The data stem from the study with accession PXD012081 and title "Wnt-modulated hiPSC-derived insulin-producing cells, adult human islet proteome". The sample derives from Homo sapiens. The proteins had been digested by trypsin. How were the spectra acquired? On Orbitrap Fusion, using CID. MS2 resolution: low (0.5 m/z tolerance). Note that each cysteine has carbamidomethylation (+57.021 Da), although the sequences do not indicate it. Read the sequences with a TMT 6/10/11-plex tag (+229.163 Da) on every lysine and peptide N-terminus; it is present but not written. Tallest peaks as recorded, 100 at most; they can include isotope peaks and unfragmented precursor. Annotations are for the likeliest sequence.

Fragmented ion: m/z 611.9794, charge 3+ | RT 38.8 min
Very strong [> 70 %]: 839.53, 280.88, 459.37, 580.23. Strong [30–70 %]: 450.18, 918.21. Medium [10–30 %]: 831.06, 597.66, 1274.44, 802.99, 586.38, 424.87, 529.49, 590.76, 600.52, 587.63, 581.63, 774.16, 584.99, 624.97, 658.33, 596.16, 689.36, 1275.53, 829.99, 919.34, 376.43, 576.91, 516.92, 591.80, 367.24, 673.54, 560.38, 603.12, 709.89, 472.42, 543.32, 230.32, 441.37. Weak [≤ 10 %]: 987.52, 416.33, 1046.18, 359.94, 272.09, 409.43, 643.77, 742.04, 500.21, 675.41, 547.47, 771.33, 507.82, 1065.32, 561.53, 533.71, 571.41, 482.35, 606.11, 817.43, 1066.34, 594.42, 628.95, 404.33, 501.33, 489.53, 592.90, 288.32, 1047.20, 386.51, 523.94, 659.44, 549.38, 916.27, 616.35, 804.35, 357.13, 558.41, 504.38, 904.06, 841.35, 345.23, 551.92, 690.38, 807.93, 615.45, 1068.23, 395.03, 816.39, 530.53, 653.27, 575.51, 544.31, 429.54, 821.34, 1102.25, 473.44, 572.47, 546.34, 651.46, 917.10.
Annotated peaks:
- y5, 560.38
- y5++, 280.88
- y6, 675.41
- y8, 916.27
- y11++, 653.27
- y12++, 709.89
- b3, 689.36
- b5, 918.21
- b6, 1046.18
- b7++, 580.23
- b8, 1274.44
- b9++, 673.54
- b3 M+1, 690.38
- b5 M+1, 919.34
- b6 M+1, 1047.20
- b8 M+1, 1275.53
Rank 1: WLCNDQIDAGTRR
Estimated probability: 99%
PTMs: only the fixed ones | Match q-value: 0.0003 | Species: Homo sapiens | Precursor neutral mass: 1832.916 Da | Order not fixed by the main ion series: N4-D5, G10-R13